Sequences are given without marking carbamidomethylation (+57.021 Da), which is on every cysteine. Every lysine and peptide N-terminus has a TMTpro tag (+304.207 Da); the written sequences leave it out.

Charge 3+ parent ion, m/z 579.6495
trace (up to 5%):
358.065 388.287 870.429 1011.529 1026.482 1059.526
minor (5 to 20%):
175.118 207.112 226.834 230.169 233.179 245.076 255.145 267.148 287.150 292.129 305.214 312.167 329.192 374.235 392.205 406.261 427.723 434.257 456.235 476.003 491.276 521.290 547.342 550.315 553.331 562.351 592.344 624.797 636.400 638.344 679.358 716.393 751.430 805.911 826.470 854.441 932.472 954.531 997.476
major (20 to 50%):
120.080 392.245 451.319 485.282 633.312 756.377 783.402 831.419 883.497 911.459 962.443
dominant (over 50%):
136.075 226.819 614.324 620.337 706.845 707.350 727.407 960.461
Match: SPMYAGVIEGVGPR
Confidence: 99%
Chemical formula: C71[13C]7H126N18[15N]2O22S
Theoretical neutral mass: 1735.9252 Da
Mass error: +0.9 ppm
Order taken from the database: P2-M3, G10-V11, G12-P13
Peaks accounted for: 620.337: b3, 727.407: y7, 136.075: immonium Y, 614.324: y6, 485.282: y5, 392.245: b1, 883.497: y9, 911.459: b6, 783.402: b4, 175.118: y1, 592.344: a3, 954.531: y10, 305.214: intact tag, 312.167: y3-NH3, 329.192: y3, 255.145: y2-NH3, 826.470: y8, 292.129: YAG internal, 854.441: b5

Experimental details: Enzyme: trypsin. Acquisition instrument: Orbitrap Fusion Lumos.